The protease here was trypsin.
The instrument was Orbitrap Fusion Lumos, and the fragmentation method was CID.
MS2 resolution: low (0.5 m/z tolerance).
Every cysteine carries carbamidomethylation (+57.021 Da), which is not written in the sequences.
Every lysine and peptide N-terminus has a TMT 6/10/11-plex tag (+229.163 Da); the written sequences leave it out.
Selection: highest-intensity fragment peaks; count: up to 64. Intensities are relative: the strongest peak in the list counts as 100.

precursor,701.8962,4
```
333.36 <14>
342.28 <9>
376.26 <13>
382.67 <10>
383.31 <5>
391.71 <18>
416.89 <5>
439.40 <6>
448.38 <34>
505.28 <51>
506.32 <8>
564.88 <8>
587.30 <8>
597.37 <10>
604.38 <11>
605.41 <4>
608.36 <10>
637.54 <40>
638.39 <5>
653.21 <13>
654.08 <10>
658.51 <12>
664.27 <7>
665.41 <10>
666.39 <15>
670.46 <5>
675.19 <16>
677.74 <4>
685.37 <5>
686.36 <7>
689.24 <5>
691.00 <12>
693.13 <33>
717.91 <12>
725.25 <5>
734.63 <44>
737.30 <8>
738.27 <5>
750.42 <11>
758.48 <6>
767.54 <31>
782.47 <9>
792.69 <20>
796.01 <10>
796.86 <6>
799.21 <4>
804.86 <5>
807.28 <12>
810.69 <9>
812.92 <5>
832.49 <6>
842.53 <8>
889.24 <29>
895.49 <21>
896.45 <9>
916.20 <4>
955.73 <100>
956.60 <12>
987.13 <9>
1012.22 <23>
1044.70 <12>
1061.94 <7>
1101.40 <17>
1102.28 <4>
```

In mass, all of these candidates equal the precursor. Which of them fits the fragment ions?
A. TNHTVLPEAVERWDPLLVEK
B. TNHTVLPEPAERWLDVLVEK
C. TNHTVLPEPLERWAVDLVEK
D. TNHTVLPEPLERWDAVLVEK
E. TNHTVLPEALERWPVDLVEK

TNHTVLPEALERWPVDLVEK, listed as E.

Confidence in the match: 99%
Peak annotations: y14++ at 955.73; y2 at 505.28; b17+++ at 734.63; y14+++ at 637.54; b6++ at 448.38; b18+++ at 767.54; b13++ at 889.24; y15++ at 1012.22; b6 at 895.49; b5++ at 391.71; b17++ at 1101.40; y15+++ at 675.19; b4-NH3 at 666.39; y1 at 376.26; b11++ at 717.91; y11++ at 807.28; b16++ at 1044.70; y3 at 604.38; y10++ at 750.42; b12++ at 796.01; b4-H2O at 665.41; b5 at 782.47; b4++ at 342.28; b6 M+1 at 896.45; b19+++ at 810.69; b15++ at 987.13; y2 M+1 at 506.32; y12++ at 842.53; y5 at 832.49; y5++ at 416.89; y3 M+1 at 605.41